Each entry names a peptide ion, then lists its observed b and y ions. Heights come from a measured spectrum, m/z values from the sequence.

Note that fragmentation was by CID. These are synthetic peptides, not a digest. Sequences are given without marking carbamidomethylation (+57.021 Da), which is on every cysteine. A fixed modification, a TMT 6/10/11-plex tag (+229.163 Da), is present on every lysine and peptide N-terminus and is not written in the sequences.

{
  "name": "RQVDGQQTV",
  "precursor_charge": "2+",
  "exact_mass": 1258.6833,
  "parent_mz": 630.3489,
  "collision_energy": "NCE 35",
  "m_z": [219.134, 347.193, 364.716, 386.271, 393.227, 457.256, 475.251, 514.330, 521.286, 532.273, 571.809, 613.398, 647.299, 728.425, 746.368, 785.447, 913.505, 1041.564],
  "int": [2, 6, 60, 8, 3, 20, 2, 17, 95, 10, 94, 46, 4, 100, 1, 7, 15, 7],
  "ion": ["y2", "y3", "b4^2", "b1", "b5^2", "b6^2", "y4", "b2", "b7^2", "y5", "b8^2", "b3", "y6", "b4", "y7", "b5", "b6", "b7"]
}

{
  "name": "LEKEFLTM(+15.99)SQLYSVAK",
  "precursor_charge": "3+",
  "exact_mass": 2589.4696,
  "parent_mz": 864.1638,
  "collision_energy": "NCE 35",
  "m_z": [343.254, 376.276, 447.313, 472.297, 479.802, 546.381, 553.337, 609.879, 633.413, 660.402, 733.920, 777.436, 796.477, 829.555, 841.465, 898.007, 909.561, 958.597, 979.539, 1023.055, 1037.619, 1060.097, 1072.589, 1105.666, 1108.108, 1124.651, 1218.750, 1271.687, 1319.797],
  "int": [7, 33, 67, 7, 15, 30, 19, 26, 81, 26, 15, 19, 100, 4, 78, 59, 37, 4, 44, 22, 11, 4, 11, 4, 37, 22, 26, 4, 4],
  "ion": ["b1", "y1", "y2", "b2", "b4^2", "y3", "b5^2", "b6^2", "y4", "b7^2", "b8^2", "b9^2", "y5", "b3", "b10^2", "b11^2", "y6", "b4", "b12^2", "b13^2", "y7", "y14^2", "b14^2", "b5", "b15^2", "y8", "b6", "y9", "b7"]
}

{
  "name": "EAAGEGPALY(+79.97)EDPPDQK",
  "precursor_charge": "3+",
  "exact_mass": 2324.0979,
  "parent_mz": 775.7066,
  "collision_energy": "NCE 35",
  "m_z": [310.184, 358.711, 359.213, 376.276, 407.237, 430.250, 464.750, 501.287, 504.334, 529.272, 558.308, 619.361, 650.787, 687.351, 707.329, 716.414, 742.847, 744.373, 791.374, 813.467, 819.884, 841.425, 912.462, 928.494, 1025.547, 1057.536, 1268.576, 1300.566, 1397.619, 1512.646],
  "int": [1, 6, 3, 11, 100, 2, 16, 5, 12, 4, 2, 5, 6, 11, 16, 21, 24, 13, 5, 33, 3, 1, 26, 11, 18, 6, 5, 4, 7, 35],
  "ion": ["y3^2", "y4^2", "b1", "y1", "y5^2", "b2", "y6^2", "b3", "y2", "y7^2", "b4", "y3", "y8^2", "b5", "y9^2", "y4", "y10^2", "b6", "y11^2", "y5", "y12^2", "b7", "b8", "y6", "b9", "y7", "b10", "y8", "b11", "b12"]
}

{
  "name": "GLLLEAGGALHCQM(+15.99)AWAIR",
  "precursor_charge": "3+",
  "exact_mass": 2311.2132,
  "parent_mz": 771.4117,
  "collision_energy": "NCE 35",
  "m_z": [359.240, 513.360, 545.319, 594.774, 616.357, 626.444, 631.377, 651.316, 686.834, 711.392, 715.345, 755.486, 775.422, 779.374, 826.524, 848.939, 883.545, 884.458, 891.451, 900.438, 940.567, 977.497, 1011.604, 1013.016, 1013.522, 1051.481, 1069.558, 1124.688, 1188.540],
  "int": [22, 33, 22, 56, 22, 33, 56, 11, 56, 44, 44, 67, 22, 11, 11, 22, 22, 67, 22, 11, 22, 33, 78, 56, 44, 56, 33, 100, 33],
  "ion": ["y3", "b3", "y4", "y9^2", "y5", "b4", "b11^2", "y10^2", "y11^2", "b12^2", "y12^2", "b5", "b13^2", "y14^2", "b6", "b14^2", "b7", "b15^2", "y7", "y16^2", "b8", "b16^2", "b9", "b17^2", "y18^2", "y8", "b18^2", "b10", "y9"]
}

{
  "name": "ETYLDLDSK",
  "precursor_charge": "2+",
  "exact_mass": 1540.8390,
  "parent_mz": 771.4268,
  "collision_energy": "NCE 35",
  "m_z": [359.213, 376.276, 460.260, 463.308, 578.335, 623.324, 691.419, 736.408, 806.446, 851.435, 919.530, 964.519, 1079.546, 1082.593, 1166.578, 1183.641],
  "int": [13, 8, 9, 100, 9, 11, 48, 10, 13, 46, 8, 4, 36, 8, 3, 5],
  "ion": ["b1", "y1", "b2", "y2", "y3", "b3", "y4", "b4", "y5", "b5", "y6", "b6", "b7", "y7", "b8", "y8"]
}

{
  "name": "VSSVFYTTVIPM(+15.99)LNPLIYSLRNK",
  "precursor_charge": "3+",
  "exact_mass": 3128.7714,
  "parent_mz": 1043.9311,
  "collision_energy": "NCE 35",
  "m_z": [503.303, 602.371, 666.914, 723.935, 749.440, 780.477, 846.536, 902.521, 912.503, 959.063, 1008.597, 1009.599, 1013.551, 1109.645, 1114.598, 1122.683, 1191.177, 1213.667, 1264.711, 1314.245, 1326.751, 1332.820, 1401.277, 1446.863, 1804.035],
  "int": [15, 31, 15, 8, 62, 8, 8, 85, 31, 31, 31, 31, 23, 23, 15, 8, 23, 31, 31, 8, 100, 38, 15, 23, 38],
  "ion": ["b3", "b4", "y9^2", "y10^2", "b5", "y11^2", "y5", "y13^2", "b6", "y14^2", "y15^2", "y6", "b7", "y17^2", "b8", "y7", "y18^2", "b9", "y19^2", "y20^2", "b10", "y9", "y22^2", "y10", "y13"]
}

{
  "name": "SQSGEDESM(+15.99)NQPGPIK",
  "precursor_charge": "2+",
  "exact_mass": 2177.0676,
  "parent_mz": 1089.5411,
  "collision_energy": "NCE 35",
  "m_z": [376.276, 445.261, 489.360, 532.293, 586.413, 589.314, 643.434, 718.357, 740.487, 833.384, 868.545, 962.426, 982.588, 1049.458, 1129.624, 1196.494, 1216.656, 1310.537, 1345.698, 1438.595, 1460.725, 1535.648, 1592.670, 1646.789, 1733.821, 1802.806],
  "int": [18, 4, 1, 3, 14, 3, 8, 14, 100, 58, 5, 20, 18, 38, 2, 5, 10, 9, 22, 47, 6, 2, 5, 4, 3, 13],
  "ion": ["y1", "b2", "y2", "b3", "y3", "b4", "y4", "b5", "y5", "b6", "y6", "b7", "y7", "b8", "y8", "b9", "y9", "b10", "y10", "b11", "y11", "b12", "b13", "y13", "y14", "b15"]
}